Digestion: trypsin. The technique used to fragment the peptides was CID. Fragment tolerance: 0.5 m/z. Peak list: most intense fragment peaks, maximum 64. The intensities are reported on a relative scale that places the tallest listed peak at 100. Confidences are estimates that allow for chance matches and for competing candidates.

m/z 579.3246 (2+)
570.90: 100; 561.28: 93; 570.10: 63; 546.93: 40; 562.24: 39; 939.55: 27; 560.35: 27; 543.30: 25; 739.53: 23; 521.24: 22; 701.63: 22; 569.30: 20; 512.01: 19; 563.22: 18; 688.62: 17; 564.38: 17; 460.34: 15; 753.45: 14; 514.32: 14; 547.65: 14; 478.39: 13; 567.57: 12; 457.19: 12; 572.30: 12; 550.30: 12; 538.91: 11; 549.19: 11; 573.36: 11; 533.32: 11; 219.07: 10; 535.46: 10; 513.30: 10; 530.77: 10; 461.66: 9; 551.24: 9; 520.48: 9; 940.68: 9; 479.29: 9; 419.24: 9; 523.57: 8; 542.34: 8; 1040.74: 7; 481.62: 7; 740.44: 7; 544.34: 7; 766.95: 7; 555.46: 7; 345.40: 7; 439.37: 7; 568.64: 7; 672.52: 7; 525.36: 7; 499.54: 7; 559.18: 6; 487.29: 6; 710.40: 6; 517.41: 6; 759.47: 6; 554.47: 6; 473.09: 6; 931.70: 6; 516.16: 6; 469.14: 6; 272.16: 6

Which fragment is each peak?
| m/z | ion |
|---|---|
| 219.07 | y2 |
| 419.24 | y4 |
| 701.63 | y7 |
| 931.70 | y9 |
| 457.19 | b4 |
| 554.47 | b5 |
| 739.53 | b7 |
| 939.55 | b9 |
| 1040.74 | b10 |
| 439.37 | b4-18 |
| 570.10 | prec-18^2 |
| 740.44 | b7+i |
| 940.68 | b9+i |

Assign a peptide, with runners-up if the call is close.
ILTEPNASITV, 95%